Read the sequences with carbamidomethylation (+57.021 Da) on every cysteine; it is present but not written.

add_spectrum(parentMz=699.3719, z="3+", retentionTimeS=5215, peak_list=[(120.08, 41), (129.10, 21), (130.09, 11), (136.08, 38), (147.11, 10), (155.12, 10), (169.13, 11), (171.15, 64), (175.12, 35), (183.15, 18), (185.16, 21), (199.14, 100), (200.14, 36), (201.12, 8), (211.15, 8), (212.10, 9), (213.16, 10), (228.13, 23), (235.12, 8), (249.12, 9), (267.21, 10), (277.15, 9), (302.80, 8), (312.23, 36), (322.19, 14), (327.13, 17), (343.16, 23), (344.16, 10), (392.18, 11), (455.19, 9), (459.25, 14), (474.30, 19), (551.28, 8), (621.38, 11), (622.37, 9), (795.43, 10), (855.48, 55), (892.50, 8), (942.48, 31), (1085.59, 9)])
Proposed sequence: VVIVPNDQM(+15.99)QTPHFSVIR
Confidence: 90%
Mods: oxidation on M9 | Chemical formula: C93H150N26O27S | Calculated monoisotopic mass: 2095.0884 Da | Error: +2.6 ppm | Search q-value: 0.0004 | Source protein: Ribonuclease E (rne, B4ETC0) | Position in protein: 471-488 | Organism: Proteus mirabilis | Neutral mass: 2095.094 Da
Assigned peaks: 175.12 (y1), 474.30 (y4), 621.38 (y5), 855.48 (y7), 199.14 (b2), 312.23 (b3), 171.15 (a2), 185.16 (internal-VI-CO), 212.10 (internal-PN), 213.16 (internal-VI), 235.12 (internal-PH), 327.13 (internal-PND), 455.19 (internal-PNDQ), 120.08 (Imm-F)

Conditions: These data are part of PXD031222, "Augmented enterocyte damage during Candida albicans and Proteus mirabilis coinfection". The study's record names Candida albicans and Proteus mirabilis HI4320. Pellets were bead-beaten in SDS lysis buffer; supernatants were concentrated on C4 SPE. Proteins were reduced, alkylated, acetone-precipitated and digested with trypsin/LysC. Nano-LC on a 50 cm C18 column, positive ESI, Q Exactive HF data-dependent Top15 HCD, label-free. Digestion: trypsin. MS/MS acquired on Q Exactive HF.